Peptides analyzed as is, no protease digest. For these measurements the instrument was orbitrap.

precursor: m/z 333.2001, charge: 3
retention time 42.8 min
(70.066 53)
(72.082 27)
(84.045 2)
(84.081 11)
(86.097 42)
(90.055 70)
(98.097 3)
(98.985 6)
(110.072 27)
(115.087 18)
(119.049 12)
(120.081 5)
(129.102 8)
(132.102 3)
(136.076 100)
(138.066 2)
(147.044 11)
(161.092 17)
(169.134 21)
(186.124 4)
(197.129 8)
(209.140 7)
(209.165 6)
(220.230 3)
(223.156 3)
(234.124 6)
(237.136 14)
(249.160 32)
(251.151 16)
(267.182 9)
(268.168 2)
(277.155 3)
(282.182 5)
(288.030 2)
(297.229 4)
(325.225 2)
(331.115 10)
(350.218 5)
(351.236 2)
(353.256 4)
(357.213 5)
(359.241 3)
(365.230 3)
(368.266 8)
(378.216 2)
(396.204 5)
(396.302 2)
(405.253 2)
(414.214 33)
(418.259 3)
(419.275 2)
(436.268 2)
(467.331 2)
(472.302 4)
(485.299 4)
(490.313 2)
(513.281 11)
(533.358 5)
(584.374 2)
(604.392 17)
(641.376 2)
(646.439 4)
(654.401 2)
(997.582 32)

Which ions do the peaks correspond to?
70.066 is immonium P, 72.082 is immonium V, 84.081 is immonium K-NH3, 86.097 is immonium L/I, 90.055 is y1, 110.072 is immonium H, 136.076 is immonium Y, 161.092 is y2, 169.134 is int(PV-CO), 197.129 is int(PV), 209.140 is int(HV-CO), 223.156 is int(IH-CO), 237.136 is int(HV), 249.160 is a2, 251.151 is int(IH), 268.168 is int(PVA), 277.155 is b2, 325.225 is int(VKP), 350.218 is int(IHV), 357.213 is y4, 365.230 is int(HVK), 396.204 is b3-H2O, 414.214 is b3, 485.299 is y5, 513.281 is b4, 584.374 is y6, 641.376 is b5, 997.582 is prec

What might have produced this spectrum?
YIHVKPVAA (very high)

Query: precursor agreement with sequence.
Calculation gives m/z 333.1992, hence an error of +2.8 ppm.

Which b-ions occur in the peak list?
b2, b3, b4 and b5.

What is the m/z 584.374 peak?
The m/z 584.374 peak is y6, meaning the last 6 residues (VKPVAA), charge 1+.

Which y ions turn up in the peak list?
y1, y2, y4, y5 and y6.